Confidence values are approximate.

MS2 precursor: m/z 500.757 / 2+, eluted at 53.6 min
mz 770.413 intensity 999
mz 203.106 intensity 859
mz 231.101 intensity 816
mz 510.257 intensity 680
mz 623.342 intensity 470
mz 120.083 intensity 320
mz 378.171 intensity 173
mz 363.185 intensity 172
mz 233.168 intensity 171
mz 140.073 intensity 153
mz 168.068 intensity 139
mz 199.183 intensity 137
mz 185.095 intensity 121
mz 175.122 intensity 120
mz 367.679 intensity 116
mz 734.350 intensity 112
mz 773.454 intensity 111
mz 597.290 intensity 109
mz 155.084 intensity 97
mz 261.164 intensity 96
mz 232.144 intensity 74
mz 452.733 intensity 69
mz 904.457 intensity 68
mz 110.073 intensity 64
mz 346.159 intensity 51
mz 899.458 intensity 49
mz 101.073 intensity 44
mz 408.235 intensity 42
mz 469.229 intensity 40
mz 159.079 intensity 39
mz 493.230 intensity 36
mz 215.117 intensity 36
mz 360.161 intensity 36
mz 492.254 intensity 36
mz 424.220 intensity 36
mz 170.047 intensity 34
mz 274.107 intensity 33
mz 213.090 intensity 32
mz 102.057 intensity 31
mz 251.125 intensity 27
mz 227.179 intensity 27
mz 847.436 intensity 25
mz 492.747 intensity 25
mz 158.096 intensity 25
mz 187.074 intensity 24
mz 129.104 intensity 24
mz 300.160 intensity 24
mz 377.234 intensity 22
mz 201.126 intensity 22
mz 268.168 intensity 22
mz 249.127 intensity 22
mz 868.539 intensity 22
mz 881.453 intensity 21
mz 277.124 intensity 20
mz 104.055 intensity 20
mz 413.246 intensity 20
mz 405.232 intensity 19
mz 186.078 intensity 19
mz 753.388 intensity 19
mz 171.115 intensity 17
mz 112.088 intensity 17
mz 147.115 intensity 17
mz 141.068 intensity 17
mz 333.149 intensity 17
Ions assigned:
770.413	y6
203.106	a2
231.101	b2
510.257	y4
623.342	y5
120.083	imm F
378.171	b3
363.185	y3
233.168	FL-CO internal
175.122	y1
261.164	FL internal
232.144	y2
346.159	y3-NH3
899.458	y7
408.235	FLF internal
493.230	y4-NH3
215.117	y2-NH3
360.161	b3-H2O
213.090	b2-H2O
102.057	imm E
158.096	y1-NH3
249.127	EF-CO internal
881.453	y7-H2O
277.124	EF internal
104.055	imm M
753.388	y6-NH3
112.088	imm R-NH3
Call: TEFLFMGR, 0.99
PTMs: none | Chemical formula: C46H69N11O12S | Backbone bonds with an ion: 7 of 7 | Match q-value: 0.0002 | Precursor neutral mass: 999.499 Da | Order taken from the database: none

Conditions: Conditions of this sample: material: bacterial cells; medium: meat simulation medium; time: exponential growth phase. Digestion: trypsin. Mass spectrometer: Q Exactive HF-X. Fragmentation method: HCD.